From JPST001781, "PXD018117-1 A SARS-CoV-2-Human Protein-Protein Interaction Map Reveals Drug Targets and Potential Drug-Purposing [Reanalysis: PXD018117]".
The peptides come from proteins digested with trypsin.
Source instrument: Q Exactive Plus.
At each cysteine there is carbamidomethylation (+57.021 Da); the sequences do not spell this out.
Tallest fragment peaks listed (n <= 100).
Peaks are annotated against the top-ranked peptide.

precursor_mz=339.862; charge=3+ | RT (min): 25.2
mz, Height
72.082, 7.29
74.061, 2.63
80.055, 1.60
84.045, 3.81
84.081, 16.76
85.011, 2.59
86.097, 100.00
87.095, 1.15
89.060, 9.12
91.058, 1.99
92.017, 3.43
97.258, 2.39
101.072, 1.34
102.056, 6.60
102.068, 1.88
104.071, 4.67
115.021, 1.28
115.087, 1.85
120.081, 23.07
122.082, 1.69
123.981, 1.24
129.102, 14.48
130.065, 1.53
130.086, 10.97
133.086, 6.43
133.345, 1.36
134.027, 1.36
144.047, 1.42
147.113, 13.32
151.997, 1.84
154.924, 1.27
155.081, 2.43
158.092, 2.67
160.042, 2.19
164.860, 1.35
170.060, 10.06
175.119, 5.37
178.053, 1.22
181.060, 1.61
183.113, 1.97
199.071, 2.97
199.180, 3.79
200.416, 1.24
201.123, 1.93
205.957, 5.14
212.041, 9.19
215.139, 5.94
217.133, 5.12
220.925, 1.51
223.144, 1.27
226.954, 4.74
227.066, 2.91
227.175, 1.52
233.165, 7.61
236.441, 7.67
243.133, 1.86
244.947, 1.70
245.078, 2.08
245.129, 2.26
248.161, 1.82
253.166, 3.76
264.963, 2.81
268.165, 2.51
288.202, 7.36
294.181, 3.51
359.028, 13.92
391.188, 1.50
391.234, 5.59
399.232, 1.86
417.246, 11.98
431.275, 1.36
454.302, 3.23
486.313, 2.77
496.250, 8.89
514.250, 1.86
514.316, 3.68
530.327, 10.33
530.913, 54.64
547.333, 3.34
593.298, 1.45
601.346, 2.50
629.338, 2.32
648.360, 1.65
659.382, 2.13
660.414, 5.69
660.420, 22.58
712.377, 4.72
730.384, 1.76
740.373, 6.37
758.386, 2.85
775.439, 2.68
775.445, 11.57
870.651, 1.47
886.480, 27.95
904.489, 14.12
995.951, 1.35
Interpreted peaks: y1^2 (74.06), E-H2O immonium (84.05), K-NH3 immonium (84.08), L/I immonium (86.10), E immonium (102.06), F immonium (120.08), y1-H2O (129.10), y1-NH3 (130.09), y1 (147.11), a2 (215.14), PF-CO internal (217.13), ED-H2O internal (227.07), b2 (243.13), ED internal (245.08), PF internal (245.13), y2 (294.18), y3 (391.23), LRPF internal (514.32), y4 (547.33), y5 (660.42), y6 (775.45), y7-H2O (886.48), y7 (904.49)
Best match: IEDLRPFK
How sure: 0.99
Modifications: none
Calculated mass: 1016.5655 Da
Matched intensity: 50%
Bond coverage: 7 of 7
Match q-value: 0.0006
Measured neutral mass: 1016.564 Da
Residues the ladder does not order: none